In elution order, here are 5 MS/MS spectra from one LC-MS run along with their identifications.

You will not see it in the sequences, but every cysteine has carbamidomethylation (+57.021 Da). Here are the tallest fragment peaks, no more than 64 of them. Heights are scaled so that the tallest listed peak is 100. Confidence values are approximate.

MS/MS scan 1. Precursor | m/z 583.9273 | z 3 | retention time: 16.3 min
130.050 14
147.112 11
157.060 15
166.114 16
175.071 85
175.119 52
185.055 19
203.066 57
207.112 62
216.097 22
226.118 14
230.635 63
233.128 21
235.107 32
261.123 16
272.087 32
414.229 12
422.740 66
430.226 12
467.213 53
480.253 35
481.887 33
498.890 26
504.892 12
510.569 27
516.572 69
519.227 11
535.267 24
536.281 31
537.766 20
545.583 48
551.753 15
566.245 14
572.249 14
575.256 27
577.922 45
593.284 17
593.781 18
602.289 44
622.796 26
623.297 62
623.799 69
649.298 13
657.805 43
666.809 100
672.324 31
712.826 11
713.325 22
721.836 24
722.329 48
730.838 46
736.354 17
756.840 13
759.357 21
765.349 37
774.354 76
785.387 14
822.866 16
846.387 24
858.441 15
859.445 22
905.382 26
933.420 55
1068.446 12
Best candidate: DSSQEEDDIRDERR [0.99]
Assignments:
130.050 14 ?
147.112 11 ?
157.060 15 ?
166.114 16 y2++
175.071 85 a2+
175.119 52 y1+
185.055 19 b2-H2O+
203.066 57 b2+
207.112 62 ?
216.097 22 internal SQ
226.118 14 ?
230.635 63 y3++
233.128 21 ?
235.107 32 ?
261.123 16 ?
272.087 32 b3-H2O+
414.229 12 y6-NH3++
422.740 66 y6++
430.226 12 ?
467.213 53 ?
480.253 35 y7++
481.887 33 ?
498.890 26 ?
504.892 12 ?
510.569 27 ?
516.572 69 y12+++
519.227 11 ?
535.267 24 ?
536.281 31 ?
537.766 20 y8++
545.583 48 y13+++
551.753 15 ?
566.245 14 ?
572.249 14 ?
575.256 27 ?
577.922 45 parent-H2O+++
593.284 17 y9-H2O++
593.781 18 y9-NH3++
602.289 44 y9++
622.796 26 ?
623.297 62 ?
623.799 69 ?
649.298 13 ?
657.805 43 y10-H2O++
666.809 100 y10++
672.324 31 ?
712.826 11 ?
713.325 22 ?
721.836 24 y11-H2O++
722.329 48 y11-NH3++
730.838 46 y11++
736.354 17 ?
756.840 13 ?
759.357 21 ?
765.349 37 y12-H2O++
774.354 76 y12++
785.387 14 ?
822.866 16 ?
846.387 24 ?
858.441 15 ?
859.445 22 ?
905.382 26 ?
933.420 55 ?
1068.446 12 ?

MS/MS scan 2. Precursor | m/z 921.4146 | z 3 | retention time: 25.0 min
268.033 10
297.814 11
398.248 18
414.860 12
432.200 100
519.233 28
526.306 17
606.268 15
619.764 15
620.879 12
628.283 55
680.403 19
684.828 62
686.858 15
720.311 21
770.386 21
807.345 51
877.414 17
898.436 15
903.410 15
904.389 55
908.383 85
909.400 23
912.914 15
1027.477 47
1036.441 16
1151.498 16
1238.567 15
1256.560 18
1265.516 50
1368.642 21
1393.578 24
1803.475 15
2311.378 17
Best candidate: RQLQEDQENNLQDNQTSNSSPCR isolated at M+1 [0.90]
Assignments:
268.033 10 ?
297.814 11 ?
398.248 18 b3+
414.860 12 ?
432.200 100 y3+
519.233 28 y4+
526.306 17 b4+
606.268 15 y5+
619.764 15 b10-NH3++
620.879 12 ?
628.283 55 b10++
680.403 19 ?
684.828 62 b11++
686.858 15 ?
720.311 21 y6+
770.386 21 b6+
807.345 51 y7+
877.414 17 ?
898.436 15 b7+
903.410 15 ?
904.389 55 ?
908.383 85 y8+
909.400 23 ?
912.914 15 ?
1027.477 47 b8+
1036.441 16 y9+
1151.498 16 ?
1238.567 15 ?
1256.560 18 ?
1265.516 50 y11+
1368.642 21 b11+
1393.578 24 y12+
1803.475 15 ?
2311.378 17 ?

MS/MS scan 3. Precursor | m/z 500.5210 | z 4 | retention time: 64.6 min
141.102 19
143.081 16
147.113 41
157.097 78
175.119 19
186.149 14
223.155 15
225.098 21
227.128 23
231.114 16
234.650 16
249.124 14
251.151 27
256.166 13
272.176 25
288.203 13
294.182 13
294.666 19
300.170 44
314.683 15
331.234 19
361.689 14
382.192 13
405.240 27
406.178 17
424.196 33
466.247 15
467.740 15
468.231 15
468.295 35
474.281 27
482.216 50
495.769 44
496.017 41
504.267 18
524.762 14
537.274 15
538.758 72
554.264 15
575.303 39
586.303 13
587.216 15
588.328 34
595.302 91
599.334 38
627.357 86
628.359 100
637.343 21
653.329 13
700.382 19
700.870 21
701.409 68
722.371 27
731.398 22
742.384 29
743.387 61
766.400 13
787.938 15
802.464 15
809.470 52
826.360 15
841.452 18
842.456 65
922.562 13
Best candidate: HSAQLSSDHIIPLMHLAK isolated at M+1 [0.90]
Assignments:
141.102 19 ?
143.081 16 ?
147.113 41 y1+
157.097 78 ?
175.119 19 ?
186.149 14 ?
223.155 15 internal HI-CO
225.098 21 b2+
227.128 23 ?
231.114 16 ?
234.650 16 y4++
249.124 14 ?
251.151 27 internal HI
256.166 13 ?
272.176 25 ?
288.203 13 ?
294.182 13 ?
294.666 19 ?
300.170 44 y5++
314.683 15 ?
331.234 19 y3+
361.689 14 ?
382.192 13 internal LMH
405.240 27 y7++
406.178 17 b4-H2O+
424.196 33 b4+
466.247 15 ?
467.740 15 ?
468.231 15 ?
468.295 35 y4+
474.281 27 ?
482.216 50 b9++
495.769 44 parent-H2O++++
496.017 41 parent-NH3++++
504.267 18 ?
524.762 14 ?
537.274 15 b5+
538.758 72 b10++
554.264 15 ?
575.303 39 ?
586.303 13 b11-H2O++
587.216 15 ?
588.328 34 ?
595.302 91 b11++
599.334 38 y5+
627.357 86 ?
628.359 100 ?
637.343 21 ?
653.329 13 ?
700.382 19 ?
700.870 21 ?
701.409 68 ?
722.371 27 ?
731.398 22 y13++
742.384 29 ?
743.387 61 ?
766.400 13 ?
787.938 15 y14++
802.464 15 ?
809.470 52 y7+
826.360 15 b8+
841.452 18 ?
842.456 65 ?
922.562 13 y8+

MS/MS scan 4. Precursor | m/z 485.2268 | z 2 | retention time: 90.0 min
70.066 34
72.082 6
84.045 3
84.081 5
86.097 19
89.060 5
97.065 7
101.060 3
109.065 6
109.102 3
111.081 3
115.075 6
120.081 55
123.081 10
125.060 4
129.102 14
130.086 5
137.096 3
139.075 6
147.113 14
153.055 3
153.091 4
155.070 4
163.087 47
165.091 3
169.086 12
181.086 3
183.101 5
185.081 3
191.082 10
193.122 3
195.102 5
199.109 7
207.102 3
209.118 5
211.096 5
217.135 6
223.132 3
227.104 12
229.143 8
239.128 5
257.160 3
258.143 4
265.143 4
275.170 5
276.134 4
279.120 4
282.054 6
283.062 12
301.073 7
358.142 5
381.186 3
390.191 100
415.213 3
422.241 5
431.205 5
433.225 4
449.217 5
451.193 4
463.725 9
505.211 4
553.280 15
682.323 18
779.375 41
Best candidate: [+43.0058]-FPEMFQK [0.99]
Assignments:
70.066 34 imm(P)
72.082 6 ?
84.045 3 imm(E-H2O)
84.081 5 imm(K-NH3)
86.097 19 ?
89.060 5 ?
97.065 7 ?
101.060 3 ?
109.065 6 ?
109.102 3 ?
111.081 3 ?
115.075 6 ?
120.081 55 imm(F)
123.081 10 ?
125.060 4 ?
129.102 14 y1-H2O+
130.086 5 y1-NH3+
137.096 3 ?
139.075 6 ?
147.113 14 y1+
153.055 3 ?
153.091 4 ?
155.070 4 ?
163.087 47 a1+
165.091 3 ?
169.086 12 ?
181.086 3 ?
183.101 5 ?
185.081 3 ?
191.082 10 b1+
193.122 3 ?
195.102 5 ?
199.109 7 internal PE-CO
207.102 3 ?
209.118 5 ?
211.096 5 ?
217.135 6 ?
223.132 3 ?
227.104 12 internal PE
229.143 8 ?
239.128 5 ?
257.160 3 y2-H2O+
258.143 4 y2-NH3+
265.143 4 ?
275.170 5 y2+
276.134 4 internal FQ
279.120 4 ?
282.054 6 ?
283.062 12 ?
301.073 7 ?
358.142 5 internal PEM
381.186 3 y6-H2O++
390.191 100 y6++
415.213 3 ?
422.241 5 y3+
431.205 5 ?
433.225 4 ?
449.217 5 ?
451.193 4 ?
463.725 9 ?
505.211 4 internal PEMF
553.280 15 y4+
682.323 18 y5+
779.375 41 y6+

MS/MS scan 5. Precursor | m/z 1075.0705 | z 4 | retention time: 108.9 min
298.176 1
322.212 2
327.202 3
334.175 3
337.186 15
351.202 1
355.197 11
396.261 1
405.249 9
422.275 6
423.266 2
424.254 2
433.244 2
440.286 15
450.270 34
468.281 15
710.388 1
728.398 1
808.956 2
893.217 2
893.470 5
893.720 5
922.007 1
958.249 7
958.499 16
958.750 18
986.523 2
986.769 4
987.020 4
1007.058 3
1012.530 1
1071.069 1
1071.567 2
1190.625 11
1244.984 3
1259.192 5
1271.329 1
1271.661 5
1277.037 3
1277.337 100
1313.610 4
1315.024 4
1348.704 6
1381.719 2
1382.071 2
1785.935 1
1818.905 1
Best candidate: GPVTIPYPLFQSHVEDLYVEGLPEGIPFRRPSTYGIPR [0.90]
Assignments:
298.176 1 internal PVT
322.212 2 ?
327.202 3 a4+
334.175 3 internal YGI
337.186 15 b4-H2O+
351.202 1 ?
355.197 11 b4+
396.261 1 ?
405.249 9 ?
422.275 6 ?
423.266 2 ?
424.254 2 ?
433.244 2 ?
440.286 15 a5+
450.270 34 b5-H2O+
468.281 15 b5+
710.388 1 b7-H2O+
728.398 1 b7+
808.956 2 y14++
893.217 2 ?
893.470 5 ?
893.720 5 ?
922.007 1 y16++
958.249 7 ?
958.499 16 ?
958.750 18 ?
986.523 2 ?
986.769 4 ?
987.020 4 ?
1007.058 3 y18++
1012.530 1 ?
1071.069 1 ?
1071.567 2 y19++
1190.625 11 y31+++
1244.984 3 y32+++
1259.192 5 y22++
1271.329 1 ?
1271.661 5 ?
1277.037 3 ?
1277.337 100 y33+++
1313.610 4 ?
1315.024 4 y34+++
1348.704 6 y35+++
1381.719 2 y36+++
1382.071 2 ?
1785.935 1 ?
1818.905 1 ?

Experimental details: Species: Homo sapiens. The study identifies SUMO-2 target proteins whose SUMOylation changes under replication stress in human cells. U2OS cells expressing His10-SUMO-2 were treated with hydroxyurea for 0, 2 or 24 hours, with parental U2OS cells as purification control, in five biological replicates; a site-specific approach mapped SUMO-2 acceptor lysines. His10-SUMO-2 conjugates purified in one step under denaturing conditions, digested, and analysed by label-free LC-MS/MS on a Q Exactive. Recorded for this sample: strain: U2OS; treatment: hydroxyurea; time: 2 h; extract: His10-SUMO-2 conjugate purification (denaturing). The proteins were cleaved with trypsin. Ions fragmented via HCD.